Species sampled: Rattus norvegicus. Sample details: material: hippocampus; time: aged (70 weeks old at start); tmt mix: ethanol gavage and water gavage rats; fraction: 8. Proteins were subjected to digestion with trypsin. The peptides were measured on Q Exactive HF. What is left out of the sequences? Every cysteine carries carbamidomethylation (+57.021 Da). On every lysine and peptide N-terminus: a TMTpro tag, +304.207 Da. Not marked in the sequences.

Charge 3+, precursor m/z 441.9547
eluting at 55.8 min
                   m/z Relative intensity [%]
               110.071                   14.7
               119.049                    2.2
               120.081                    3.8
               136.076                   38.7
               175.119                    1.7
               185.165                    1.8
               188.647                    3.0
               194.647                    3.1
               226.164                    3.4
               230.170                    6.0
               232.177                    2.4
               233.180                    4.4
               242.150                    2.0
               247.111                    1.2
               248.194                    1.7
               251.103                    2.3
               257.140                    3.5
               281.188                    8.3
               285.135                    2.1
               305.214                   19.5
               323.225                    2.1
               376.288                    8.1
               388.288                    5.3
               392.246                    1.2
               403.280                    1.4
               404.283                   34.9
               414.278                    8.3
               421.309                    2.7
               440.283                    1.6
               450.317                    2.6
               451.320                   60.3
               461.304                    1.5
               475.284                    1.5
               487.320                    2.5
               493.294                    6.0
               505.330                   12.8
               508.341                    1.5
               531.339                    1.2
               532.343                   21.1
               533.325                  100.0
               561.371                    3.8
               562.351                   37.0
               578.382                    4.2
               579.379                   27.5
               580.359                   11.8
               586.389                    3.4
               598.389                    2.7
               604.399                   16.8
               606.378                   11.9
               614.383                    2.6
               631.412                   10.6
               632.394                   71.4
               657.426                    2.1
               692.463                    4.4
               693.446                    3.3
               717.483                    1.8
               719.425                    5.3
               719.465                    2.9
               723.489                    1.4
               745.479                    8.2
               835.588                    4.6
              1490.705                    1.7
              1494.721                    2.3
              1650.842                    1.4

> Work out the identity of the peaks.
451.320 [y1 +K], 226.164 [y1 2+], 580.359 [y2 +E], 693.446 [y3 +L], 404.283 [b1 +V], 461.304 [b2 +G], 532.343 [b3 +A], 631.412 [b4 +V], 562.351 [y2-H2O], 376.288 [a1], 305.214 [cleaved tag]

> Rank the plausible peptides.
VGAVLEK
Confidence in the match: 0.95

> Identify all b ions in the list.
b1, b2, b3 and b4.

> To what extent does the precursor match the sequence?
Computed m/z 441.9546, giving +0.3 ppm error.